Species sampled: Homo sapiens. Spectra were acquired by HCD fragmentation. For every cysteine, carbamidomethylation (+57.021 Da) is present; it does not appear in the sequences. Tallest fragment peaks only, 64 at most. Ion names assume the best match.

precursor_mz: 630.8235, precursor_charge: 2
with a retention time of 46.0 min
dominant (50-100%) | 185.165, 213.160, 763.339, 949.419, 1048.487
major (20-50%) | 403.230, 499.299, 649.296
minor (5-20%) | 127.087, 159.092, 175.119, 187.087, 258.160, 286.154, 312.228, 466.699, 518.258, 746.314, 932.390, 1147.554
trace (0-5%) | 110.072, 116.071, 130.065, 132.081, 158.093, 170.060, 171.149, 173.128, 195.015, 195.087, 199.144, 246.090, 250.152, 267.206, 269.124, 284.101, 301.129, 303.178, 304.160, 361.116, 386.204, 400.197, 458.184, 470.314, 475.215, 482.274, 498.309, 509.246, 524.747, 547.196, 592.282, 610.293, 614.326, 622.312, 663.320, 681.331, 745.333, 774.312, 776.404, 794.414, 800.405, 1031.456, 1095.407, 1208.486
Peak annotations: 158.093 (y1-NH3), 159.092 (immonium W), 171.149 (int. VV-CO), 175.119 (y1), 185.165 (a2), 199.144 (int. VV), 213.160 (b2), 246.090 (int. NM), 286.154 (y2-H2O), 301.129 (int. WN), 304.160 (y2), 312.228 (b3), 361.116 (int. NMD), 386.204 (y3-NH3), 400.197 (int. VWN), 403.230 (y3), 466.699 (y7-NH3^2+), 470.314 (a4), 475.215 (y7^2+), 498.309 (b4), 518.258 (y4), 524.747 (y8^2+), 547.196 (int. WNMD), 622.312 (prec-NH3^2+), 649.296 (y5), 745.333 (y6-H2O), 746.314 (y6-NH3), 763.339 (y6), 932.390 (y7-NH3), 949.419 (y7), 1031.456 (y8-NH3), 1048.487 (y8), 1147.554 (y9)
Putative peptide: IVVWNMDVER
Assignment confidence: 99%
Elemental formula: C56H89N15O16S; Calculated mass: 1259.6332 Da; Explained intensity: 85%; Bond coverage: 9 of 9; Protein's organism: Homo sapiens; Precursor neutral mass: 1259.632 Da; Residues the ladder does not order: none